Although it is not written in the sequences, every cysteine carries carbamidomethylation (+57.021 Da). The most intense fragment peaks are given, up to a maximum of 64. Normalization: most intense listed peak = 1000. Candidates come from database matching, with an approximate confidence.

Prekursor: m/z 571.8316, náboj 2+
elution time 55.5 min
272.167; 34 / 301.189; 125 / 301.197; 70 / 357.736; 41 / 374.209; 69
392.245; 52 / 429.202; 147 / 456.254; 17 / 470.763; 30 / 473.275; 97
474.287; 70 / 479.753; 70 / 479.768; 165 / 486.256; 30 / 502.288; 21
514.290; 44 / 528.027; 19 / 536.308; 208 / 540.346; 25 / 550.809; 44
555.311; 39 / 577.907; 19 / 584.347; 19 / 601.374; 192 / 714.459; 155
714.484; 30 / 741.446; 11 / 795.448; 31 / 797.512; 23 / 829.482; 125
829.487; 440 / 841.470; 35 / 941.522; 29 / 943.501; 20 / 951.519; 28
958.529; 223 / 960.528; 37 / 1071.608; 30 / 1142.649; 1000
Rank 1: EALDLALIER
Certainty: 0.80
Not ruled out: -
Annotated peaks:
mz,ion
301.189,y_5++
357.736,y_6++
429.202,b_4
584.347,y_5-NH3
601.374,y_5
714.459,y_6
829.482,y_7
1142.649,p

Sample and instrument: Sampled organism(s): Flavobacterium johnsoniae. Experimental condition: medium: CYE medium. The enzyme used for digestion was trypsin. Acquisition was done on timsTOF Pro.